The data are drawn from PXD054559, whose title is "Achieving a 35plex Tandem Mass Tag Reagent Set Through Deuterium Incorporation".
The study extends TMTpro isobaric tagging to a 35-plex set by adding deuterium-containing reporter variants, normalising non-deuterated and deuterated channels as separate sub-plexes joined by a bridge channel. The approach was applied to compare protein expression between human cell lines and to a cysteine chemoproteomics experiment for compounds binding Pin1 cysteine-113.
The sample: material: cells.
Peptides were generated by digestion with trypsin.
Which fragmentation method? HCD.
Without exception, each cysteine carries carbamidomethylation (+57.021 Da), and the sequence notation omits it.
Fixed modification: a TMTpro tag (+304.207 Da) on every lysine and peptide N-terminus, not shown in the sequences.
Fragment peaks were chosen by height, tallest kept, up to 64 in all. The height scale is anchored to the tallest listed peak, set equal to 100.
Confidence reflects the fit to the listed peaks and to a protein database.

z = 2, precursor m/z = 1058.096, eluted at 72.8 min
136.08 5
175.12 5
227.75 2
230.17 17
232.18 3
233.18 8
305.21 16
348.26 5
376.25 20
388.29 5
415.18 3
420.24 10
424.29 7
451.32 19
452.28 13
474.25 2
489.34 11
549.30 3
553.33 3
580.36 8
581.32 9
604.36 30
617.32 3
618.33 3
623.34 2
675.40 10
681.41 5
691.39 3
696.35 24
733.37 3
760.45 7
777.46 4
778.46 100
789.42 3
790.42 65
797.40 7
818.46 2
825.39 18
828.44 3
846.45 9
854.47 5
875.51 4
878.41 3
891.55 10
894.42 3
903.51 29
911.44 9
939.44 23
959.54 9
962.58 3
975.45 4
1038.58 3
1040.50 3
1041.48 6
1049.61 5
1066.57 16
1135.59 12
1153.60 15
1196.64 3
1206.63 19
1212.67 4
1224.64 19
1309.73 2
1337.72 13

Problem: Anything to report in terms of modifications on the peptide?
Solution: None.

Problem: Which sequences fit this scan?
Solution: ALDADIYSAIPTEK - very strong, 99%

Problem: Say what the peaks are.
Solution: immonium Y = 136.08, tag ion = 305.21, a1 = 348.26, b1 = 376.25, internal-LDAD = 415.18, y1 = 451.32, b2 = 489.34, y2 = 580.36, b3 = 604.36, b4 = 675.40, y3 = 681.41, y4-H2O = 760.45, y4 = 778.46, b5 = 790.42, a6 = 875.51, y5 = 891.55, b6 = 903.51, y6 = 962.58, a7 = 1038.58, y7 = 1049.61, b7 = 1066.57, b8-H2O = 1135.59, b8 = 1153.60, a9 = 1196.64, b9-H2O = 1206.63, y8 = 1212.67, b9 = 1224.64, a10 = 1309.73, b10 = 1337.72

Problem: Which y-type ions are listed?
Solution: y1, y2, y3, y4, y5, y6, y7 and y8.